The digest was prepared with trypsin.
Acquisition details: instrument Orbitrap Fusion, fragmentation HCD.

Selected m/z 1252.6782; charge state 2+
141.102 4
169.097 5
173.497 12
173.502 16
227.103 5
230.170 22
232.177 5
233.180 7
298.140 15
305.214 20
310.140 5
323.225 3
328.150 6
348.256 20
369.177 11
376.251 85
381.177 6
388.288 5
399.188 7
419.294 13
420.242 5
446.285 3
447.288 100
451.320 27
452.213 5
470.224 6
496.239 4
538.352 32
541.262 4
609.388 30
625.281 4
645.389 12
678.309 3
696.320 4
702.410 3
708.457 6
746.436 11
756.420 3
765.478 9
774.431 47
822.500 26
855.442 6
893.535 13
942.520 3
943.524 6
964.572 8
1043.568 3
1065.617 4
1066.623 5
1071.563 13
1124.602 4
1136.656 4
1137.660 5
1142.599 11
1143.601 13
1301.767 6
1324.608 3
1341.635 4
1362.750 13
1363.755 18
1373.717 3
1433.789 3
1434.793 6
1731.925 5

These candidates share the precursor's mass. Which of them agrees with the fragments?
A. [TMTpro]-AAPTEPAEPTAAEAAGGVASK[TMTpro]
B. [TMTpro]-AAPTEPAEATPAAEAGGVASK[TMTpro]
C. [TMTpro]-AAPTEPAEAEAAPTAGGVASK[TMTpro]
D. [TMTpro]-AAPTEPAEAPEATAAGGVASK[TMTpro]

Option: D; peptide: [TMTpro]-AAPTEPAEAPEATAAGGVASK[TMTpro]. Matched fragment ions of the b and y series: 15 for A, 16 for B, 16 for C and 19 for D.

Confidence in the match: near certain
Ion assignments:
141.102	internal AP-CO
169.097	internal AP
227.103	internal EP
298.140	internal EPA
305.214	tag ion
310.140	internal PTE-H2O
328.150	internal PTE
348.256	a1
369.177	internal PAEA
376.251	b1
399.188	internal APTE
419.294	a2
447.288	b2
451.320	y1
470.224	internal PEATA
496.239	internal PTEPA
538.352	y2
541.262	internal PEATAA
609.388	y3
625.281	internal PTEPAE
645.389	b4
708.457	y4
746.436	a5
756.420	b5-H2O
765.478	y5
774.431	b5
822.500	y6
893.535	y7
942.520	b7
964.572	y8
1043.568	a8
1065.617	y9
1066.623	y9 iso1
1071.563	b8
1136.656	y10
1137.660	y10 iso1
1142.599	b9
1143.601	b9 iso1
1362.750	y12
1363.755	y12 iso1
1433.789	y13